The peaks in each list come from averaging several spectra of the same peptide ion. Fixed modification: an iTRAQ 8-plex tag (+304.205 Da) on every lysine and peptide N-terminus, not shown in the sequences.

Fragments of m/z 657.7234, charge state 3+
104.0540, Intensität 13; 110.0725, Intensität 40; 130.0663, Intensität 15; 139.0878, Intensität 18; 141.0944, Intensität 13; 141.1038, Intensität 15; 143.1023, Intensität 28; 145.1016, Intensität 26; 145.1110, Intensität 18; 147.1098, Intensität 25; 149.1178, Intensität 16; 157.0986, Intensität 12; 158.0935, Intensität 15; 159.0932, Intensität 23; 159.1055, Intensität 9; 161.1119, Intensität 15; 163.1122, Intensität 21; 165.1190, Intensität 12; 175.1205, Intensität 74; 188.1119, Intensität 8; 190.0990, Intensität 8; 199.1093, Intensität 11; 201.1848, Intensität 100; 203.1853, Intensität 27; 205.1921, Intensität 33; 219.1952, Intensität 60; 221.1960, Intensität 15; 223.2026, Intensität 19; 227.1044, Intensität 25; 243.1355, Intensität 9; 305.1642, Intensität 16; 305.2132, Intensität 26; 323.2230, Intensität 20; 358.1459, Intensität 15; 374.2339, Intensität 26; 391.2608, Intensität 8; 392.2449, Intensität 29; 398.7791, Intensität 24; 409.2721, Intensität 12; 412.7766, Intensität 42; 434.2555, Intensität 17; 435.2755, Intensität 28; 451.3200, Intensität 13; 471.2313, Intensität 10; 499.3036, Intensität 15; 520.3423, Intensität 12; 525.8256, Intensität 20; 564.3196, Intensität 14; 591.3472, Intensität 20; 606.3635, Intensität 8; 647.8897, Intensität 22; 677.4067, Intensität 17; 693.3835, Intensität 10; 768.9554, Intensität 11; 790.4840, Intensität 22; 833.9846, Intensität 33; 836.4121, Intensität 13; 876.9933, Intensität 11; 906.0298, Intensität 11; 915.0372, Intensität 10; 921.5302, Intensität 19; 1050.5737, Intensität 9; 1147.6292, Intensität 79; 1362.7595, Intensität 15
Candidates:
  SKPEMLIELFR	very strong, 99%
Modified residues: only the fixed ones; Share of listed intensity explained: 36%; Backbone bonds with an ion: 9 of 10; Protein: Transcription termination/antitermination protein NusA (nusA, P0AFF6); Protein's organism: Escherichia coli
Explained peaks: 175.1205 -> y1, 435.2755 -> y3, 564.3196 -> y4, 677.4067 -> y5, 790.4840 -> y6, 921.5302 -> y7, 1050.5737 -> y8, 1147.6292 -> y9, 392.2449 -> b1, 412.7766 -> b2++, 525.8256 -> b4++, 591.3472 -> b5++, 647.8897 -> b6++, 768.9554 -> b8++, 158.0935 -> y1-NH3, 305.1642 -> y2-NH3, 358.1459 -> internal-PEM, 471.2313 -> internal-PEML, 104.0540 -> imm(M), 305.2132 -> intact tag

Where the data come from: The biological source of the sample is Escherichia coli. Peptides were fragmented with HCD.